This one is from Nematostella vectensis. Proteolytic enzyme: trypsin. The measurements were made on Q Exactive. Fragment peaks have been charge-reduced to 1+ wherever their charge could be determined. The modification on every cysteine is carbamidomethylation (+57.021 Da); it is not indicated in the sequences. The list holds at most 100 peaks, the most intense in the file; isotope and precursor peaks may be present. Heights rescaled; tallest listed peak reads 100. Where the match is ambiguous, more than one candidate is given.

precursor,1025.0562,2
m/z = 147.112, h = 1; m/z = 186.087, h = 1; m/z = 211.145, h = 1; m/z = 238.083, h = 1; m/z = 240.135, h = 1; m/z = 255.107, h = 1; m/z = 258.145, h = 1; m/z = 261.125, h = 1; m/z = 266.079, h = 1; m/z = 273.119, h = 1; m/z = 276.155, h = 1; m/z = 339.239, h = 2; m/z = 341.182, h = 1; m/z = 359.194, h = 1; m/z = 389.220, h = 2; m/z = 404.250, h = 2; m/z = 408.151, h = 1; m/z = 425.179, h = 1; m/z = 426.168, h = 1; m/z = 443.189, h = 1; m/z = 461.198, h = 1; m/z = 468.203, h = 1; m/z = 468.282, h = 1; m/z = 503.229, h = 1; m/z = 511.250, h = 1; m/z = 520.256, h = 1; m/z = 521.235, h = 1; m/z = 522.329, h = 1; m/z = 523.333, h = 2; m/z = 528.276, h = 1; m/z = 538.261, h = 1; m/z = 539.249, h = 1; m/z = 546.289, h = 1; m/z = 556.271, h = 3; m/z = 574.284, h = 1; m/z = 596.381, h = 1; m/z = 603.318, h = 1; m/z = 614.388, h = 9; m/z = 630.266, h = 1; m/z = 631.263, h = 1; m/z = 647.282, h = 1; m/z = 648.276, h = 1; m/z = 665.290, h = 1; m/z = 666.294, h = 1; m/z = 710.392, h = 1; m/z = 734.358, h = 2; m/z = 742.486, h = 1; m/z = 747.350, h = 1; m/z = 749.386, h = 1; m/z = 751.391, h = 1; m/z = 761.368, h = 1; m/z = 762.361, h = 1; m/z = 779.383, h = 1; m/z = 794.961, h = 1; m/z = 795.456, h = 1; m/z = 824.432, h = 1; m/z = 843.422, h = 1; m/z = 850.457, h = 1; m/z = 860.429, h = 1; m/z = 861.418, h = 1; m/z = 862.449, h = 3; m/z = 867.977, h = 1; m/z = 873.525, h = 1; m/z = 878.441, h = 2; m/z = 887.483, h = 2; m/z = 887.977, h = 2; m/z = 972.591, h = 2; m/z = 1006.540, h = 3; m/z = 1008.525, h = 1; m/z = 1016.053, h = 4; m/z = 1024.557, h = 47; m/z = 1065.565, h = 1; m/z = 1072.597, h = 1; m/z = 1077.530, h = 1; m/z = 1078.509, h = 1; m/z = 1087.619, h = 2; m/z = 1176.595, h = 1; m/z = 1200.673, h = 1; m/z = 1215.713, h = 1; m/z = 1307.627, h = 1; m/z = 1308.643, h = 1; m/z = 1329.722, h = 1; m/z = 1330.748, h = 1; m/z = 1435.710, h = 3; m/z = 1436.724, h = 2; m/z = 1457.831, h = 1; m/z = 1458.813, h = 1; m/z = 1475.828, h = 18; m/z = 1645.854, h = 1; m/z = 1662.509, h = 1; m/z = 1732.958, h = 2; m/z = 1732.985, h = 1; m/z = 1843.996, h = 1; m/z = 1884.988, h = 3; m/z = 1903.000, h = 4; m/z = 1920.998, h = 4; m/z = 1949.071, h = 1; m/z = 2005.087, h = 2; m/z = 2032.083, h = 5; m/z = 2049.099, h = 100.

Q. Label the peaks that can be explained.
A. y1 at 147.112; y2 at 276.155; y3 at 404.250; y5 at 614.388; y6 at 742.486; y7 at 873.525; y8 at 972.591; y9 at 1087.619; y10 at 1215.713; y12 at 1475.828; y13++ at 794.961; y15 at 1732.958; b5 at 461.198; b6 at 574.284; b10 at 1077.530; b11 at 1176.595; b12 at 1307.627; b15 at 1645.854; b16++ at 887.483; b17 at 1903.000; y2-H2O at 258.145; y5-H2O at 596.381; y12-H2O at 1457.831; y12-NH3 at 1458.813; y16-NH3 at 1843.996; b5-H2O at 443.189; b6-H2O at 556.271; b17-H2O at 1884.988; a6 at 546.289; precursor-H2O++ at 1016.053; precursor at 2049.099; int(SQG-H2O) at 255.107; int(SQG) at 273.119; int(KPL) at 339.239; int(PYK) at 389.220; int(PLKE) at 468.282; int(PYKDV) at 603.318; int(PYKDVM) at 734.358; y13++ isotope at 795.456; b16++ isotope at 887.977

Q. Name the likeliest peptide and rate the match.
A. TSQGSLPYKDVMKPLKEK, probability 0.99

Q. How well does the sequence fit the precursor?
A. The m/z should be 1025.0561 in theory, so the error is +0.1 ppm.

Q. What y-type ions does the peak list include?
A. y1, y2, y3, y5, y6, y7, y8, y9, y10, y12, y13 and y15.

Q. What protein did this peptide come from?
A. Uncharacterized protein (NEMVEDRAFT_v1g247592, A7SV43), residues 1249 to 1266.